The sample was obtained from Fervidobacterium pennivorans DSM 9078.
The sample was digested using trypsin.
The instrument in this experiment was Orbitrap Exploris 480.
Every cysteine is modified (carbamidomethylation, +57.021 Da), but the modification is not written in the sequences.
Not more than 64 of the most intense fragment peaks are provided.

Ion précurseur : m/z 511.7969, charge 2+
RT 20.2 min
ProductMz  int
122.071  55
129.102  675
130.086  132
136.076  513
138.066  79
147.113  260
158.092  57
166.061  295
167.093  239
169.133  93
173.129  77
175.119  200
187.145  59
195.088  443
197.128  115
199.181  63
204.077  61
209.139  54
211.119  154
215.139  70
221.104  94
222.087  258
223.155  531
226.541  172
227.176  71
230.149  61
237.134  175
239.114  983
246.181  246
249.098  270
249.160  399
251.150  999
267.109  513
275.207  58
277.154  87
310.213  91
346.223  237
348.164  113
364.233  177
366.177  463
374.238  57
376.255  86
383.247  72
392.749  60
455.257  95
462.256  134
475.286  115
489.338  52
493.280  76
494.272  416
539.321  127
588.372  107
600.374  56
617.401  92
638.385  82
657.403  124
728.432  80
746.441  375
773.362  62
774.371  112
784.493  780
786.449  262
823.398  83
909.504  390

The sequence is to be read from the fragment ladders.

The neutral mass calculated from the precursor m/z 511.7969 and charge 2+ is 1021.579 Da.

y ions, from the C-terminus, starting at water plus a proton (19.018):
y1 147.113: +128.095 = K
y2 275.207: +128.094 = K
y3 376.255: +101.048 = T
y4 489.338: +113.083 = L/I
y5 617.401: +128.063 = Q
y6 746.441: +129.040 = E
y7 909.504: +163.063 = Y
Intact peptide (MH+) less the final y ion: 113.08 = L/I

Peptide: IYEQLTKK | calculated mass: 1021.581 Da. Caveat: nothing in these steps tells L from I.

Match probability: 0.99
What each peak is:
y1-H2O: 129.102
y1-NH3: 130.086
imm(Y): 136.076
y1: 147.113
a2: 249.160
y2: 275.207
b2: 277.154
y3: 376.255
y7(2+): 455.257
y4: 489.338
y5-NH3: 600.374
y5: 617.401
y6-H2O: 728.432
y6: 746.441
y7: 909.504